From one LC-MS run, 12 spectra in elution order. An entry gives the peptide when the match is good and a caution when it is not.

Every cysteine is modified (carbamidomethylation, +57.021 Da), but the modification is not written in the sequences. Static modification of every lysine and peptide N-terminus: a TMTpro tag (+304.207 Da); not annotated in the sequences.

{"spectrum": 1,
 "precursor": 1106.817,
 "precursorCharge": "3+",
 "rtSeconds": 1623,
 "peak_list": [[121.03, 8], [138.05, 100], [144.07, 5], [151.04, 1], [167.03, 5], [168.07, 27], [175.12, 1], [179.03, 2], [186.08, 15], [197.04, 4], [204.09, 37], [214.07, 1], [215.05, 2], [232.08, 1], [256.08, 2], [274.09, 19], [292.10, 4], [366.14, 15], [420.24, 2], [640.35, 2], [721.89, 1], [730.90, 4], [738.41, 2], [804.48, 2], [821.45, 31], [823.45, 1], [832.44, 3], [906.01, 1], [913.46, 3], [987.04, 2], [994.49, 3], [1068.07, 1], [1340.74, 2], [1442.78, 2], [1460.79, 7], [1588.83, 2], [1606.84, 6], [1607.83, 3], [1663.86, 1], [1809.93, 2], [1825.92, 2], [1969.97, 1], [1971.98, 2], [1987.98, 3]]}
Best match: N(+2059.73)TTSYVLR as its M+1 isotope
P(correct): 0.90
Labelled peaks:
138.05  HexNAc fragment oxonium
204.09  HexNAc oxonium
821.45  y7-H2O
168.07  HexNAc-2H2O oxonium
274.09  NeuAc-H2O oxonium
186.08  HexNAc-H2O oxonium
366.14  HexHexNAc oxonium
1460.79  Y1
1606.84  Y1+Fuc
144.07  HexNAc fragment oxonium
730.90  Y1²⁺
292.10  NeuAc oxonium
1987.98  Y4
913.46  Y3²⁺
994.49  Y4²⁺
832.44  Y2²⁺
738.41  y6
1825.92  Y3
420.24  y7²⁺
1809.93  Y2+Fuc
1663.86  Y2
175.12  y1

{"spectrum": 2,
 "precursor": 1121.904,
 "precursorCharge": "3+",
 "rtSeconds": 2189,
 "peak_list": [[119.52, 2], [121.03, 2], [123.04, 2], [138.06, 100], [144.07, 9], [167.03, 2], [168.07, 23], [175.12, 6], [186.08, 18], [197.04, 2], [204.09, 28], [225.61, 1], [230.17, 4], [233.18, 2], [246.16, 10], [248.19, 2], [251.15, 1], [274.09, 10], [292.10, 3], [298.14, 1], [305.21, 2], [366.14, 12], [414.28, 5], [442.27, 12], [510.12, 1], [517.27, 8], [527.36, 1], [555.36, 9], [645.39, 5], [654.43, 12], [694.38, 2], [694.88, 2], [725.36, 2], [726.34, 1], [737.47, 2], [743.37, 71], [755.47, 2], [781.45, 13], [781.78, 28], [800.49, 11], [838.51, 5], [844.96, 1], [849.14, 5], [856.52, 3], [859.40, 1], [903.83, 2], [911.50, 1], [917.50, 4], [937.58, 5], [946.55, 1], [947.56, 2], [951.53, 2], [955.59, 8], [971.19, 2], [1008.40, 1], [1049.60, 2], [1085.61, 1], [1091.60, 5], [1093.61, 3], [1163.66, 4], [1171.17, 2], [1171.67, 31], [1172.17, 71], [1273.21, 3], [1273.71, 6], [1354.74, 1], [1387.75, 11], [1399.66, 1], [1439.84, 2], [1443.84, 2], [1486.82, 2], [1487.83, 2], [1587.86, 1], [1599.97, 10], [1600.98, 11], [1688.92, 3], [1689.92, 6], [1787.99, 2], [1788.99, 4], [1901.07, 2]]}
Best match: HLVTTVPKDPEAAEAR with O-linked sugar of composition HexNAc2Hex2NeuAc1 (+1021.360 Da) (unlocalised)
P(correct): 0.90
Labelled peaks:
138.06  HexNAc fragment oxonium
743.37  y7
1172.17  Y0²⁺+i
1171.67  Y0²⁺
781.78  Y0³⁺+i
204.09  HexNAc oxonium
168.07  HexNAc-2H2O oxonium
186.08  HexNAc-H2O oxonium
781.45  Y0³⁺
442.27  b1
654.43  b3
366.14  HexHexNAc oxonium
1600.98  b9+i
1387.75  y10
800.49  b9²⁺
246.16  y2
274.09  NeuAc-H2O oxonium
1599.97  b9
555.36  b2
144.07  HexNAc fragment oxonium
517.27  y5
955.59  b6
1273.71  Y1²⁺+i
175.12  y1
1689.92  y13+i
849.14  Y1³⁺
414.28  a1
838.51  b5-H2O
937.58  b6-H2O
645.39  int. PKD
1788.99  y14+i
292.10  NeuAc oxonium
1688.92  y13
856.52  b5
1273.21  Y1²⁺
305.21  tag ion
694.88  y10²⁺+i
694.38  y10²⁺
1787.99  y14
737.47  b4-H2O
1901.07  y15
755.47  b4
1487.83  y11+i
1486.82  y11
725.36  y7-H2O
844.96  y13²⁺
726.34  y7-NH3
527.36  a2
1587.86  y12
298.14  int. PEA

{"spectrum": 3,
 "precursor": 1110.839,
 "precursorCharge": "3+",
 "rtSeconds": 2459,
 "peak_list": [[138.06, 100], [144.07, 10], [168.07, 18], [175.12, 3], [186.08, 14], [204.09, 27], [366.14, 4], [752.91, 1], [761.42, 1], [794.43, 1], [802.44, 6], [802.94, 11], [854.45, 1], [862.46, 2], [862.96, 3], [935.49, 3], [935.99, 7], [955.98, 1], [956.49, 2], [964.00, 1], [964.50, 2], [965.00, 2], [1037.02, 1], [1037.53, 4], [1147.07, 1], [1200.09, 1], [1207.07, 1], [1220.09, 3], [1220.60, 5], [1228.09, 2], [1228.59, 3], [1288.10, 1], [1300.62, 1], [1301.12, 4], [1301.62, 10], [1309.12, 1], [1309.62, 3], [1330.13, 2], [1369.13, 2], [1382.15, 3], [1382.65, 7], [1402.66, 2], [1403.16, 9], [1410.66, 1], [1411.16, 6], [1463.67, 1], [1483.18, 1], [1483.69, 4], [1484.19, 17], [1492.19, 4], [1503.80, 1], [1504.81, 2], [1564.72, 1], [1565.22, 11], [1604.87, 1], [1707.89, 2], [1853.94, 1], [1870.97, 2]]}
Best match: unassigned

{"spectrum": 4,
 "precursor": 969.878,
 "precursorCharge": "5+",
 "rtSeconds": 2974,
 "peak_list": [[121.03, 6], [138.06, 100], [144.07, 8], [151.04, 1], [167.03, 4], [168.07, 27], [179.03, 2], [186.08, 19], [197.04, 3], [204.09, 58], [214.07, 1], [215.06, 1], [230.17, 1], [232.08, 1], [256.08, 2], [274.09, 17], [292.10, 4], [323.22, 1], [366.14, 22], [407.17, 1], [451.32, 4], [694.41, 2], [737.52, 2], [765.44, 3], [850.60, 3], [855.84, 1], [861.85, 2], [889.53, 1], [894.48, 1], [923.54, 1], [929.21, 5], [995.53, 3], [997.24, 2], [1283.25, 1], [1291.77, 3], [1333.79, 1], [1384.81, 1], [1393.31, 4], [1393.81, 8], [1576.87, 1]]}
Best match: KIPAINQTITEANEK, glycosylated (about 2263 Da of glycan, composition uncertain)
P(correct): 0.90
Labelled peaks:
138.06  HexNAc fragment oxonium
204.09  HexNAc oxonium
168.07  HexNAc-2H2O oxonium
366.14  HexHexNAc oxonium
186.08  HexNAc-H2O oxonium
274.09  NeuAc-H2O oxonium
144.07  HexNAc fragment oxonium
1393.81  Y1²⁺+i
929.21  Y1³⁺
1393.31  Y1²⁺
292.10  NeuAc oxonium
451.32  y1
995.53  y6
850.60  b2
1291.77  Y0²⁺
765.44  y4
694.41  y3
737.52  b1
894.48  y5

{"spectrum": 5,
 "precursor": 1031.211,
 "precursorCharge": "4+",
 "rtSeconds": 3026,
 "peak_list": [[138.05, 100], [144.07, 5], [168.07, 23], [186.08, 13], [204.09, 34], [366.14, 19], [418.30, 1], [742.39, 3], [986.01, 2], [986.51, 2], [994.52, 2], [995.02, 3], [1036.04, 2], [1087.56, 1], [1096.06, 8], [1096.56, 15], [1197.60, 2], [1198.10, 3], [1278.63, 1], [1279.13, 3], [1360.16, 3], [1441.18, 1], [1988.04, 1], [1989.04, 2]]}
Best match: no peptide assigned

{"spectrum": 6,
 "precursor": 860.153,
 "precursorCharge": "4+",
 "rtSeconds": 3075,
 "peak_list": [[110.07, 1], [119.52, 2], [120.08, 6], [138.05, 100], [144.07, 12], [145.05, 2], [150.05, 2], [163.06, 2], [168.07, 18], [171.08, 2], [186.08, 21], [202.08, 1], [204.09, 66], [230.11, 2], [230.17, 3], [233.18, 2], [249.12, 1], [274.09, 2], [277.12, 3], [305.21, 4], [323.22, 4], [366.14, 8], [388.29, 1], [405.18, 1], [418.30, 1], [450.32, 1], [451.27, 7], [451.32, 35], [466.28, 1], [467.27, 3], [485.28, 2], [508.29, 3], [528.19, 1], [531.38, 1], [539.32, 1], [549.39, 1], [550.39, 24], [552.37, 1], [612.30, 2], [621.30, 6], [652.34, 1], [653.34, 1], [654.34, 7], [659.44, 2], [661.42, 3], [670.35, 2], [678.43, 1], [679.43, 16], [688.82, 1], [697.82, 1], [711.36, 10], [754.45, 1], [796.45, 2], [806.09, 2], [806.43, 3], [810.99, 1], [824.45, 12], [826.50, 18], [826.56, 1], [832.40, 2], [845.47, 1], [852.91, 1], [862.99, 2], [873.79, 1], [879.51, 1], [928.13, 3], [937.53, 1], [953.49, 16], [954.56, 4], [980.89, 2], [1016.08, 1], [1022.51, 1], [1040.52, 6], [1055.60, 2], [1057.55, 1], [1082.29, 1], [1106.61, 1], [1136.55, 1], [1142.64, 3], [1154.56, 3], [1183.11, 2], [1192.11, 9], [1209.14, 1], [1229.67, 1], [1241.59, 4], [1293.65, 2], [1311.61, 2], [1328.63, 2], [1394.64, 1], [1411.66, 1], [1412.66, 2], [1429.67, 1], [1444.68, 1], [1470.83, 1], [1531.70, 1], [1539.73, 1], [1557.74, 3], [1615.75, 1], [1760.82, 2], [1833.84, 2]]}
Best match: FSDGLESN(+1054.37)SSTQFEVK
P(correct): 0.90
Labelled peaks:
138.05  HexNAc fragment oxonium
204.09  HexNAc oxonium
451.32  y1
550.39  y2
186.08  HexNAc-H2O oxonium
826.50  y4
168.07  HexNAc-2H2O oxonium
679.43  y3
953.49  b6
824.45  b5
144.07  HexNAc fragment oxonium
711.36  b4
1192.11  Y0²⁺
366.14  HexHexNAc oxonium
654.34  b3
1040.52  b7
120.08  F immonium
1241.59  b9
954.56  y5
305.21  tag ion
1557.74  b12
661.42  y3-H2O
1154.56  b8
1142.64  y7
277.12  int. FE
806.43  b5-H2O
1055.60  y6
230.11  int. TQ
1293.65  Y1²⁺
1412.66  b11-NH3
1328.63  b10
796.45  a5
1833.84  b14
1411.66  b11-H2O
249.12  int. FE-CO
1539.73  b12-H2O
1136.55  b8-H2O
202.08  int. SN
1022.51  b7-H2O
1229.67  y8
539.32  b2
937.53  y5-NH3
1429.67  b11
528.19  Hex2HexNAc oxonium
405.18  int. QFE

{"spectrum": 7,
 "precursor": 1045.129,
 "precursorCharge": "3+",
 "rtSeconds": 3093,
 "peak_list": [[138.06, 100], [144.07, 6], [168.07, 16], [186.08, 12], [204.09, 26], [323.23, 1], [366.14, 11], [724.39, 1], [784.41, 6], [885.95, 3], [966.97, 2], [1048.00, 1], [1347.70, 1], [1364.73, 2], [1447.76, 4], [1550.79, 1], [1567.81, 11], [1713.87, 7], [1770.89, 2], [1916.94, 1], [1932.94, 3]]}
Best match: unknown

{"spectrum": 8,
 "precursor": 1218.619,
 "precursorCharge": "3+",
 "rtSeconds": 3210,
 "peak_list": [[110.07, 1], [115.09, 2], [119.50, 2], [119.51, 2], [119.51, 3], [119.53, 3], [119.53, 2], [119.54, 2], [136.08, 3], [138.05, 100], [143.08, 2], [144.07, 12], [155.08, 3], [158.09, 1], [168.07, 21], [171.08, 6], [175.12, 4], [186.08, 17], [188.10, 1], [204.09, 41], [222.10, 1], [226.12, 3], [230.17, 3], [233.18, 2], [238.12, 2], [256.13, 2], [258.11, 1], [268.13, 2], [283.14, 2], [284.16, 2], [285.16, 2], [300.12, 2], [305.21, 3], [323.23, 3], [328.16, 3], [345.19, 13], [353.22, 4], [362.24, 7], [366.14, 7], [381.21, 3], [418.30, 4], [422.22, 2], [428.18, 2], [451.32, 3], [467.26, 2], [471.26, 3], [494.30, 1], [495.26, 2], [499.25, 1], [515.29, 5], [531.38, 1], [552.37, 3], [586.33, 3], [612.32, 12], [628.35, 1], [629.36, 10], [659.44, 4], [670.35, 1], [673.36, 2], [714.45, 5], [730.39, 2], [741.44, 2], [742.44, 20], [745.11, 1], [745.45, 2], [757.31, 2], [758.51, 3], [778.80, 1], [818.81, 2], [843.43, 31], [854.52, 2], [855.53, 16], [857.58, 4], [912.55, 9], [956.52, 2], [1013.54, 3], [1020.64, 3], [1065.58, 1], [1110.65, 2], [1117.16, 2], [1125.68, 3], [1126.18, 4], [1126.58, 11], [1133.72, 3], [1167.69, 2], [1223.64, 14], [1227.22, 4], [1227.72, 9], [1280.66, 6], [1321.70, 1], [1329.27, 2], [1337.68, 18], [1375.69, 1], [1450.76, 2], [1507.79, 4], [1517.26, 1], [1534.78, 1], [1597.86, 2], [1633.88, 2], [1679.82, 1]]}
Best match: LLQVVYLHSNNITK carrying about 1403 Da of N-glycan of unsettled composition
P(correct): 0.90
Labelled peaks:
138.05  HexNAc fragment oxonium
204.09  HexNAc oxonium
168.07  HexNAc-2H2O oxonium
186.08  HexNAc-H2O oxonium
144.07  HexNAc fragment oxonium
1227.72  Y1²⁺+i
366.14  HexHexNAc oxonium
1227.22  Y1²⁺
1126.18  Y0²⁺+i
857.58  b5
659.44  b3
418.30  b1
1020.64  b6
552.37  y2
305.21  tag ion
1133.72  b7
1125.68  Y0²⁺
758.51  b4
136.08  Y immonium
451.32  y1
110.07  H immonium
531.38  b2

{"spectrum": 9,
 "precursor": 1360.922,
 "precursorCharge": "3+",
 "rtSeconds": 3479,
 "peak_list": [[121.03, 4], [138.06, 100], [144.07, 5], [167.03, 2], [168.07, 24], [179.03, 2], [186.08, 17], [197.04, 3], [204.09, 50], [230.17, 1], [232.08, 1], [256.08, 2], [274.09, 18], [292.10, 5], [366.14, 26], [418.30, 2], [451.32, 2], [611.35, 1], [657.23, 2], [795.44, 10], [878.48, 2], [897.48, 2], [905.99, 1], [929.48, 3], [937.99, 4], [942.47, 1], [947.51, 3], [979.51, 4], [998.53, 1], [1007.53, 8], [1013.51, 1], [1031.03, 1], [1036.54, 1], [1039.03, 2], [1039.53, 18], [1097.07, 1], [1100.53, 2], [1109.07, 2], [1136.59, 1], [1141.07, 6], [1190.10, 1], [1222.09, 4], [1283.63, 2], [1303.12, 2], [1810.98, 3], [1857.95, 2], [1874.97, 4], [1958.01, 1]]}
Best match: LGN(+2204.77)WSAM(+15.99)PSCK as its M+1 isotope
P(correct): 0.90
Labelled peaks:
138.06  HexNAc fragment oxonium
204.09  HexNAc oxonium
366.14  HexHexNAc oxonium
168.07  HexNAc-2H2O oxonium
274.09  NeuAc-H2O oxonium
1039.53  Y1²⁺
186.08  HexNAc-H2O oxonium
795.44  y4
1141.07  Y2²⁺
292.10  NeuAc oxonium
144.07  HexNAc fragment oxonium
937.99  Y0²⁺
1874.97  Y0
1222.09  Y3²⁺
1303.12  Y4²⁺
451.32  y1
418.30  b1
1100.53  y7
878.48  y5-CH4SO
657.23  HexHexNAcNeuAc oxonium
1013.51  y6
942.47  y5
611.35  y2
1036.54  y7-CH4SO

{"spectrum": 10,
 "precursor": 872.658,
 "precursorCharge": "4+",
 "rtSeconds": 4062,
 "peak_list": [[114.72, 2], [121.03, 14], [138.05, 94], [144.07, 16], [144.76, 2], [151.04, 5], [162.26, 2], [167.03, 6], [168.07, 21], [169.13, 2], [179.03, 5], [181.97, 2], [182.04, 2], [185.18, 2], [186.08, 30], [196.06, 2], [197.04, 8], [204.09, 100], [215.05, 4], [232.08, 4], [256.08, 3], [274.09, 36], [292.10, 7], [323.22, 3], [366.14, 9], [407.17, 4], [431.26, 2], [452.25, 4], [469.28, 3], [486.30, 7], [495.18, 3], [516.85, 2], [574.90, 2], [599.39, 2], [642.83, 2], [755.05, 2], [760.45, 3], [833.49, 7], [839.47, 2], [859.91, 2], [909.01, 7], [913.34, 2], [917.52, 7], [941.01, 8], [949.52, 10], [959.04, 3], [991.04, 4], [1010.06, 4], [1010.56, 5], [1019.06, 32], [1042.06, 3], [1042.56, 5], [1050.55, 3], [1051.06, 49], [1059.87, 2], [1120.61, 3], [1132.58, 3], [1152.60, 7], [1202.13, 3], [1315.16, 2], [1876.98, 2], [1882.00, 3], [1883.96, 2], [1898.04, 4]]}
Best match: M(+15.99)IEN(+1589.57)GSLSFLPTLR
P(correct): 0.90
Labelled peaks:
204.09  HexNAc oxonium
138.05  HexNAc fragment oxonium
1051.06  Y1²⁺
274.09  NeuAc-H2O oxonium
186.08  HexNAc-H2O oxonium
168.07  HexNAc-2H2O oxonium
144.07  HexNAc fragment oxonium
949.52  Y0²⁺
366.14  HexHexNAc oxonium
1152.60  b8
833.49  y7
292.10  NeuAc oxonium
486.30  y4
1898.04  Y0
452.25  b1
469.28  y4-NH3
599.39  y5

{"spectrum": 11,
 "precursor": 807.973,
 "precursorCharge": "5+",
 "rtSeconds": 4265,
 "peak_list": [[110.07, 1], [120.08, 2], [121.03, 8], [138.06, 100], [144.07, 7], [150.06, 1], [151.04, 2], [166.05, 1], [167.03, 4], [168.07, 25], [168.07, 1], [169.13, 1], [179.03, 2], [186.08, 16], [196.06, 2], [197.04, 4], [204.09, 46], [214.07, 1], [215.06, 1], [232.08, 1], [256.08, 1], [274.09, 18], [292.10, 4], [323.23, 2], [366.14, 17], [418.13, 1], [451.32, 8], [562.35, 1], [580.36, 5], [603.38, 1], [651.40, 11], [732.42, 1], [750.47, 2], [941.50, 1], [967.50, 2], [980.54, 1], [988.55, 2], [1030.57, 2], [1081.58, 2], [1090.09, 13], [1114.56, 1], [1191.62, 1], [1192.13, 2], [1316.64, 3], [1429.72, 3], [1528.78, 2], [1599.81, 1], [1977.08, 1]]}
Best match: NMTLFSDLVAEK with an N-glycan of about 2060 Da, composition not settled
P(correct): 0.90
Labelled peaks:
138.06  HexNAc fragment oxonium
204.09  HexNAc oxonium
168.07  HexNAc-2H2O oxonium
274.09  NeuAc-H2O oxonium
366.14  HexHexNAc oxonium
186.08  HexNAc-H2O oxonium
1090.09  Y1²⁺
651.40  y3
451.32  y1
144.07  HexNAc fragment oxonium
580.36  y2
292.10  NeuAc oxonium
1192.13  Y2²⁺+i
750.47  y4
120.08  F immonium
988.55  Y0²⁺
1191.62  Y2²⁺
562.35  y2-H2O

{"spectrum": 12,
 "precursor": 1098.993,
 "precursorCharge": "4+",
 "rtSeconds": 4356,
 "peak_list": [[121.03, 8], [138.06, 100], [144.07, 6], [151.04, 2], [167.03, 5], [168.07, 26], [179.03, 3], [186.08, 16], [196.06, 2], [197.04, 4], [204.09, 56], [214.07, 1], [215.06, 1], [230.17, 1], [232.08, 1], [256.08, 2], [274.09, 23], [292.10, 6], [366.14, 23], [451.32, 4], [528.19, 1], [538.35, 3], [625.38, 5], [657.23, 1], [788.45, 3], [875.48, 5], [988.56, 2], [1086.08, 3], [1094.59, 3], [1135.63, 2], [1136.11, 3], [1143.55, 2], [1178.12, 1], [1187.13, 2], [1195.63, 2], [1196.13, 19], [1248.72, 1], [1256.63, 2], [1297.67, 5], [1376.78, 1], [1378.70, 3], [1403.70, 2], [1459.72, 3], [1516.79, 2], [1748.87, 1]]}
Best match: N(+2204.77)ETYQLFLSYSSK
P(correct): 0.90
Labelled peaks:
138.06  HexNAc fragment oxonium
204.09  HexNAc oxonium
168.07  HexNAc-2H2O oxonium
366.14  HexHexNAc oxonium
274.09  NeuAc-H2O oxonium
1196.13  Y1²⁺
186.08  HexNAc-H2O oxonium
292.10  NeuAc oxonium
144.07  HexNAc fragment oxonium
1297.67  Y2²⁺
625.38  y3
875.48  y5
451.32  y1
538.35  y2
1378.70  Y3²⁺
1094.59  Y0²⁺
1459.72  Y4²⁺
788.45  y4
1135.63  y7
988.56  y6
1248.72  y8
657.23  HexHexNAcNeuAc oxonium
528.19  Hex2HexNAc oxonium
1376.78  y9

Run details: The sample is from Homo sapiens. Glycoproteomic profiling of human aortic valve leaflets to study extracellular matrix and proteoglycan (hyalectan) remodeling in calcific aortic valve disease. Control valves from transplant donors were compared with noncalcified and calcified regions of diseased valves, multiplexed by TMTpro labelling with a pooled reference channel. Conditions of this sample: material: aortic valve leaflet; extract: guanidine HCl extract, glycopeptide enriched (HILIC-Z); multiplexed groups: control valve, noncalcified and calcified regions of diseased valve, pooled reference. The peptides come from proteins digested with trypsin. Fragment spectra were generated by HCD and measured on Orbitrap Ascend.